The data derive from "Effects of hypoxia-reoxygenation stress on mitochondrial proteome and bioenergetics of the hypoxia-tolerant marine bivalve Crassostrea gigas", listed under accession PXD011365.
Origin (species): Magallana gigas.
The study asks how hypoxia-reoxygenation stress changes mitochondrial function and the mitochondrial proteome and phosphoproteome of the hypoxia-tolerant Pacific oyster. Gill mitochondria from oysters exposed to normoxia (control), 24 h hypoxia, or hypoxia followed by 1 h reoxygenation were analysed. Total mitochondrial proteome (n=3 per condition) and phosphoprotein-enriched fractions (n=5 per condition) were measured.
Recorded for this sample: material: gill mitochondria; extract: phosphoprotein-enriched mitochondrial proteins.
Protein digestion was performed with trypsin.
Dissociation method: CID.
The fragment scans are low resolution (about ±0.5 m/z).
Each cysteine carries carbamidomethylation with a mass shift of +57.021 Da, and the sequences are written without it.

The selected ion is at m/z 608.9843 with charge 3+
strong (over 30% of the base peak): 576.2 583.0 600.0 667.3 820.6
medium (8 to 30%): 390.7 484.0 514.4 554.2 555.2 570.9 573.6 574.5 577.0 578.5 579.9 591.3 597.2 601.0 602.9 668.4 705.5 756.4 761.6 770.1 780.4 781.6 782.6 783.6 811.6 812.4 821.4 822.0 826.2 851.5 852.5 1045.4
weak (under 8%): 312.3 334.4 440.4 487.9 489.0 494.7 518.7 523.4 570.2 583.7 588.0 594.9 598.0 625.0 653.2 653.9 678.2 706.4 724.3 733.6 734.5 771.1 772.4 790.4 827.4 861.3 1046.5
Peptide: GKTENMEALAILNQHR
Confidence: 99%
Mods: none
Molecular formula: C76H129N25O25S
Precursor error: -0.1 ppm
Cleavages seen: 11 of 15
Observed mass: 1823.931 Da
Stretches of unproven order: G1-K2, N5-M6, N13-H15
Fragment annotation: 390.7 is y(6)^2, 514.4 is b(10)-H2O^2, 523.4 is b(10)^2, 554.2 is y(4), 555.2 is y(4) 13C, 570.9 is b(11)-H2O^2, 579.9 is b(11)^2, 583.0 is y(10)^2, 602.9 is precursor-H2O^3, 667.3 is y(5), 668.4 is y(5) 13C, 705.5 is y(12)^2, 770.1 is y(13)^2, 780.4 is y(6), 790.4 is b(7), 820.6 is y(14)^2, 826.2 is b(15)^2, 851.5 is y(7), 861.3 is b(8), 1045.4 is b(10), 1046.5 is b(10) 13C